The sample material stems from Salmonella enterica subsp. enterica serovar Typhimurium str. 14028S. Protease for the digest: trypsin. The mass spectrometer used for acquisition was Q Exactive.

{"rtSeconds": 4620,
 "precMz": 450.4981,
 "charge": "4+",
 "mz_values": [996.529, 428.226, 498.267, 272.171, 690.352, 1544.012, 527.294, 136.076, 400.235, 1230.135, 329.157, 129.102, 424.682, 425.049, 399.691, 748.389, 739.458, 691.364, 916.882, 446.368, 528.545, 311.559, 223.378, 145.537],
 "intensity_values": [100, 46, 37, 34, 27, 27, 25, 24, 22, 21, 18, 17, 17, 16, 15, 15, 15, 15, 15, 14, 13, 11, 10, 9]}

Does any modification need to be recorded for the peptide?
Yes, specifically carbamidomethylation on C9.

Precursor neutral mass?
Subtract 1.00728 from the m/z and multiply the result by 4: 1797.963 Da.

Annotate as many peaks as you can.
| m/z | ion |
|---|---|
| 272.171 | y2 +PR |
| 498.267 | y4 +PE |
| 996.529 | y8 |
| 329.157 | b3 +RDG |
| 428.226 | b4 +V |
| 527.294 | b5 +V |
| 690.352 | b6 +Y |
| 691.364 | b12-NH3²⁺ |
| 136.076 | Y immonium |

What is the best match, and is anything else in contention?
RDGVVYLPC(cam)IKPEPR
How sure: confident

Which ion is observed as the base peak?
m/z 996.529 represents y8, namely the last 8 residues (PCIKPEPR), charge 1+.

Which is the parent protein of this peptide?
Morphology and auto-aggregation control protein (oxyR, A0A0F6B9W3, Salmonella typhimurium), residues 251 to 265; number of other genes with the same peptide: 4.